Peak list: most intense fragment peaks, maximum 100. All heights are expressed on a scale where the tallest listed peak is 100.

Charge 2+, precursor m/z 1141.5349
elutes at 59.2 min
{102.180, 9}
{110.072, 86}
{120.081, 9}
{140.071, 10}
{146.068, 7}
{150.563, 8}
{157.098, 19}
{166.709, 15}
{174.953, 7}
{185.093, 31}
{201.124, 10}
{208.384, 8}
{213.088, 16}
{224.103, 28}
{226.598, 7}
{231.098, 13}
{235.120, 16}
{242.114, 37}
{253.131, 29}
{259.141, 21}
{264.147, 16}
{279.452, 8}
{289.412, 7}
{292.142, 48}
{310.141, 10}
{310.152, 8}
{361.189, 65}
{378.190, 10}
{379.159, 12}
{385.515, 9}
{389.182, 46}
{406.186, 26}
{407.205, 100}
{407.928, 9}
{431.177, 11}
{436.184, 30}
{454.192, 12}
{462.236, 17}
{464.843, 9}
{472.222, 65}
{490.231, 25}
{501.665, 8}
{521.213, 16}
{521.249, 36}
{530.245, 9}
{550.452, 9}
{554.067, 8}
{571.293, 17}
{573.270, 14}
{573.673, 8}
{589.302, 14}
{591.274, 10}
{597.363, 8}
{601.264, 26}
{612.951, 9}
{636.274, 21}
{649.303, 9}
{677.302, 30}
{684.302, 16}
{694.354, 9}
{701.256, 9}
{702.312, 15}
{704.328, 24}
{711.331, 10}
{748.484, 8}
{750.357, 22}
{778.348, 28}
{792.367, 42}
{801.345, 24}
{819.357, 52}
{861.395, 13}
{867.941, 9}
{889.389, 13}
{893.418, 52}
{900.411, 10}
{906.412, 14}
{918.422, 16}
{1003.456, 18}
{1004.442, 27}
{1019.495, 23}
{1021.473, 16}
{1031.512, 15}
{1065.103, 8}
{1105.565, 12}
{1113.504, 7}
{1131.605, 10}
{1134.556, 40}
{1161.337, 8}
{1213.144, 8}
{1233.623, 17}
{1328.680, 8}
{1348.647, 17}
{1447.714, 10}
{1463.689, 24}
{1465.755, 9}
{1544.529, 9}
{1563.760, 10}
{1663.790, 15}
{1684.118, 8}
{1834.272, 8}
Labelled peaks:
253.131: y(2) +HP
310.152: y(3) +G
407.205: y(4) +P
521.249: y(5) +N
636.274: y(6) +D
792.367: y(8) +GV
893.418: y(9) +T
1021.473: y(10) +Q
1134.556: y(11) +I
1233.623: y(12) +V
1348.647: y(13) +D
1463.689: y(14) +D
1663.790: y(16) +TV
231.098: b(2) +ET
235.120: y(2)-H2O
292.142: y(3)-H2O
1003.456: y(10)-H2O
1004.442: y(10)-NH3
213.088: b(2)-H2O
310.141: b(3)-H2O
454.192: b(5)-H2O
601.264: b(6)-H2O
702.312: b(7)-H2O
224.103: int PSG-H2O
242.114: int PSG
389.182: int PSGF
406.186: int NPGH
431.177: int TVDD
490.231: int PSGFT
589.302: int PSGFTV
110.072: immonium H
120.081: immonium F
Candidate peptides:
1. ETPSGFTVDDVIQTGVDNPGHP 0.99
PTMs: none
Molecular formula: C98H148N26O37
Calculated monoisotopic mass: 2281.0499 Da
Organism: Homo sapiens
Residues whose order the peaks leave open: E1-T2, P3-F6, T7-V8, G15-V16, H21-P22

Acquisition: Sample organism: Homo sapiens. Sample details: clinical group: histologically normal; time: adult; material: heart; extract: basic reversed-phase peptide fractionation; method: basic reversed-phase fractionation, LTQ Orbitrap Velos; fraction: 15. Fragmentation used: HCD.